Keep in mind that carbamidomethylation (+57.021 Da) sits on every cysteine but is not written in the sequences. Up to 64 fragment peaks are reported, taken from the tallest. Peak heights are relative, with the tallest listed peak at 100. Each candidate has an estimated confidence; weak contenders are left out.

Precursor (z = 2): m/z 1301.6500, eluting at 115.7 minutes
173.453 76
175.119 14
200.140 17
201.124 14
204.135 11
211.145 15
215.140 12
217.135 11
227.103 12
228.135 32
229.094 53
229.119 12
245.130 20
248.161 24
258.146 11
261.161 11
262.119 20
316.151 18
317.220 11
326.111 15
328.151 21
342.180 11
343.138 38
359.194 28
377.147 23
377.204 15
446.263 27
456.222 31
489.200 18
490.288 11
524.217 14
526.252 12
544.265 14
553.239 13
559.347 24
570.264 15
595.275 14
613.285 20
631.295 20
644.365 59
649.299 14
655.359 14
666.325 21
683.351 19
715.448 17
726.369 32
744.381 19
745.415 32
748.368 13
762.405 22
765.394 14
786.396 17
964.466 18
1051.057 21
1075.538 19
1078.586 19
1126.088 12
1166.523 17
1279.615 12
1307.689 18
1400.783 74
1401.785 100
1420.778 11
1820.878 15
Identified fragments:
y2+: 248.161
y3+: 377.204
y4+: 490.288
y7+: 762.405
y9+: 964.466
y11+: 1166.523
y12+: 1279.615
y17+: 1820.878
b2+: 229.094
b3+: 343.138
b4+: 456.222
b5+: 570.264
b6+: 683.351
y3-H2O+: 359.194
y12-H2O++: 631.295
b3-NH3+: 326.111
b5-NH3+: 553.239
b6-NH3+: 666.325
b7-NH3+: 765.394
a6+: 655.359
internal LSD: 316.151
internal NNL: 342.180
Sequence: NNNLNLVGIFSHLSDSDGNTIETK (prob. 0.90)
Calculated mass: 2601.2671 Da
Cleavages seen: 13 of 23
From protein: Alanine racemase (alr, Q8RGA2)
Location: 144-167
Protein's organism: Fusobacterium nucleatum
Observed mass: 2601.285 Da
Order taken from the database: G8-H12, S14-D15, S16-D17, G18-T20, T23-K24

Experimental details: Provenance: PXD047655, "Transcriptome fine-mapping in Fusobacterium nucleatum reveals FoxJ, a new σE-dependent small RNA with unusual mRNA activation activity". The sample was sourced from Fusobacterium nucleatum subsp. nucleatum ATCC 23726. Peptides were produced with trypsin as the protease. Peptides were fragmented with HCD and the spectra were recorded on Orbitrap Fusion.